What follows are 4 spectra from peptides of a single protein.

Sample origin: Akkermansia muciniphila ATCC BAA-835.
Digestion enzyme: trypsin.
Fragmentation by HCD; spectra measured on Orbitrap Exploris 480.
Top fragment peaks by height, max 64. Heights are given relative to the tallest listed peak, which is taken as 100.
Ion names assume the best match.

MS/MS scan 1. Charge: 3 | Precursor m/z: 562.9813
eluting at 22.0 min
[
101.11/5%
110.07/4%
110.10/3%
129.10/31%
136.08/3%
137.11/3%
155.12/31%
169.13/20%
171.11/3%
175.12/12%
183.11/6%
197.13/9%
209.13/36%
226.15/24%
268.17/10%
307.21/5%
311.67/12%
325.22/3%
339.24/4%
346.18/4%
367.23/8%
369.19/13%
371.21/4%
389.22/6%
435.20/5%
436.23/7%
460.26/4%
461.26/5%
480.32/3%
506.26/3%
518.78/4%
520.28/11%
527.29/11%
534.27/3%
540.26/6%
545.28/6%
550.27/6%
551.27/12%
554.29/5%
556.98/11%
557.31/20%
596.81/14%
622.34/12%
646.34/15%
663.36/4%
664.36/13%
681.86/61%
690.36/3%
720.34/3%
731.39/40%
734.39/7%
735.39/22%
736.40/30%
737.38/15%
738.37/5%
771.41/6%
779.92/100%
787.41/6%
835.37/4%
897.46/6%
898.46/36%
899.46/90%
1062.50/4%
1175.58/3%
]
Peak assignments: 101.11 -> a1+, 136.08 -> immonium Y, 169.13 -> int PV-CO, 171.11 -> int VA, 175.12 -> y1+, 197.13 -> int PV, 209.13 -> b2-NH3+, 226.15 -> b2+, 268.17 -> int PVA, 307.21 -> b3-H2O+, 311.67 -> y5++, 325.22 -> b3+, 367.23 -> int PVAV, 369.19 -> y6++, 371.21 -> y3-NH3+, 480.32 -> int PVAVI, 520.28 -> y14+++, 540.26 -> y9++, 556.98 -> precursor-H2O+++, 557.31 -> precursor-NH3+++, 596.81 -> y10++, 622.34 -> y5+, 646.34 -> y11++, 681.86 -> y12++, 720.34 -> y6-NH3+, 731.39 -> y13++, 771.41 -> y14-NH3++, 779.92 -> y14++, 835.37 -> y7-NH3+, 1062.50 -> y9-NH3+, 1175.58 -> y10-NH3+
Putative peptide: KPVAVINIDDAYGRR (confidence 99%)

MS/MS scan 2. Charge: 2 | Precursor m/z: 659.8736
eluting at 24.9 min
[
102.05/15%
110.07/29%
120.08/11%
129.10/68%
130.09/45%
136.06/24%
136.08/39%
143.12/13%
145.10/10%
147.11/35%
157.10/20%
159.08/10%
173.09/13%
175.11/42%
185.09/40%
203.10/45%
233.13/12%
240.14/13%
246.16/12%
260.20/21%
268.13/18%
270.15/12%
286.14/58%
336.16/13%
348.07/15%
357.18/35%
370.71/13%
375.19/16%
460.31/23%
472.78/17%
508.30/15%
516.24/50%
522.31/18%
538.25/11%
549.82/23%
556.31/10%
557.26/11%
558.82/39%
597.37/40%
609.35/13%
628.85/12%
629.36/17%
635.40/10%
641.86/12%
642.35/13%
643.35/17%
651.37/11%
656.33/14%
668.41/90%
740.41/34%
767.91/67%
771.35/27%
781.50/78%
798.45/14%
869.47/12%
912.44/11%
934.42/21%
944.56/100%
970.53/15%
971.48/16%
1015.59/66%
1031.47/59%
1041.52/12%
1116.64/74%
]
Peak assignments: 110.07 -> immonium H, 129.10 -> y1-H2O+, 130.09 -> y1-NH3+, 136.08 -> immonium Y, 145.10 -> int TA-CO, 147.11 -> y1+, 173.09 -> int TA, 175.11 -> a2+, 185.09 -> b2-H2O+, 203.10 -> b2+, 260.20 -> y2+, 286.14 -> b3-H2O+, 336.16 -> int TAY, 357.18 -> b4-H2O+, 375.19 -> b4+, 460.31 -> y4+, 472.78 -> y8++, 508.30 -> y9++, 538.25 -> b5+, 549.82 -> y10-H2O++, 558.82 -> y10++, 597.37 -> y5+, 609.35 -> y11++, 668.41 -> y6+, 781.50 -> y7+, 944.56 -> y8+, 1015.59 -> y9+, 1116.64 -> y10+
Putative peptide: TTTAYIAHSLLK (confidence 99%)

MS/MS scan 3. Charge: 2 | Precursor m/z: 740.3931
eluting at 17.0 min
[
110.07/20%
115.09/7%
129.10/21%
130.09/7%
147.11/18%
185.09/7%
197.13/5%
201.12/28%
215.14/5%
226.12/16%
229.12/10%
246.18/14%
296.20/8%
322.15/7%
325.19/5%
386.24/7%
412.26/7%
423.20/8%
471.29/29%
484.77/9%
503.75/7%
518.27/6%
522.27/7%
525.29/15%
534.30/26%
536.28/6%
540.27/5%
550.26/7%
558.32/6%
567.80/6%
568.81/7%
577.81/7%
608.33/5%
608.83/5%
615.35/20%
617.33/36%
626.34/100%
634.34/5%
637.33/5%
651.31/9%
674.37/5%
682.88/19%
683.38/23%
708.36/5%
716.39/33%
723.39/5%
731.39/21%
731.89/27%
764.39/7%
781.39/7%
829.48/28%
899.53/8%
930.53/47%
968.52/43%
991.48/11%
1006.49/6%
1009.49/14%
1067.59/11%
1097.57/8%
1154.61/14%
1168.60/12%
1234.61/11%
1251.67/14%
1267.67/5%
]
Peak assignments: 110.07 -> immonium H, 129.10 -> y1-H2O+, 130.09 -> y1-NH3+, 147.11 -> y1+, 185.09 -> int PS, 197.13 -> int TL-H2O, 201.12 -> a2+, 215.14 -> int TL, 226.12 -> int PQ, 229.12 -> b2+, 246.18 -> y2+, 322.15 -> int PSH, 325.19 -> int PQV, 423.20 -> int PSHT, 471.29 -> y4+, 522.27 -> a5+, 525.29 -> y10-H2O++, 534.30 -> y10++, 536.28 -> int PSHTL, 550.26 -> b5+, 558.32 -> y5+, 568.81 -> y11-H2O++, 577.81 -> y11++, 615.35 -> y6+, 617.33 -> y12-H2O++, 626.34 -> y12++, 637.33 -> int PSHTLT, 651.31 -> b6+, 674.37 -> y13-NH3++, 682.88 -> y13++, 683.38 -> y13++ 13C, 716.39 -> y7+, 731.39 -> precursor-H2O++, 731.89 -> precursor-NH3++, 764.39 -> b7+, 829.48 -> y8+, 930.53 -> y9+, 991.48 -> b10-H2O+, 1009.49 -> b10+, 1067.59 -> y10+, 1154.61 -> y11+, 1234.61 -> b12+, 1251.67 -> y12+
Putative peptide: DLPSHTLTGSPQVK (confidence 99%)

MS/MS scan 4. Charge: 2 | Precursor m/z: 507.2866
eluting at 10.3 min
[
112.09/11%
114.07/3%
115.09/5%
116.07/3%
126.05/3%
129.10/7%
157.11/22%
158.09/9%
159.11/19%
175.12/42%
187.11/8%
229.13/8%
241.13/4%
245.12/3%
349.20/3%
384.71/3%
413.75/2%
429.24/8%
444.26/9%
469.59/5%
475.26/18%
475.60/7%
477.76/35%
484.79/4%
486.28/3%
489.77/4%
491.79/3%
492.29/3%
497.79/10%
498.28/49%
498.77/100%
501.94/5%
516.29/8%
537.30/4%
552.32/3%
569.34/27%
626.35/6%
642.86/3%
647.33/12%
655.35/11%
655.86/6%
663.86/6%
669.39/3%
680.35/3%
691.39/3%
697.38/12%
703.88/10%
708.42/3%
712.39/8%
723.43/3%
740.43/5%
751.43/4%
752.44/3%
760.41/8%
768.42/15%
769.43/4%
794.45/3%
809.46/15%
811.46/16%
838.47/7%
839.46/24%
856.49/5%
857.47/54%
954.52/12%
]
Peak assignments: 112.09 -> immonium R-NH3, 157.11 -> y1-H2O+, 158.09 -> y1-NH3+, 175.12 -> y1+, 229.13 -> y2-NH3+, 349.20 -> b7++, 384.71 -> b8++, 429.24 -> y9++, 498.28 -> b4+, 498.77 -> precursor-NH3++, 516.29 -> y6+, 537.30 -> b5-H2O+, 626.35 -> b6+, 647.33 -> y7+, 669.39 -> a7+, 680.35 -> b7-NH3+, 697.38 -> b7+, 740.43 -> a8+, 760.41 -> y8+, 768.42 -> b8+, 811.46 -> a9+, 839.46 -> b9+, 857.47 -> y9+
Putative peptide: RPLMGAAAAR (confidence 99%)

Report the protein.
UDP-N-acetylmuramoyl-L-alanyl-D-glutamate--2,6-diaminopimelate ligase (murE, B2UPL3).

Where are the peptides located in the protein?
DLPSHTLTGSPQVK (9-22), TTTAYIAHSLLK (118-129), KPVAVINIDDAYGRR (238-252), RPLMGAAAAR (395-404).

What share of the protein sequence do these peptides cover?
10% of the protein: 51 of 501 residues.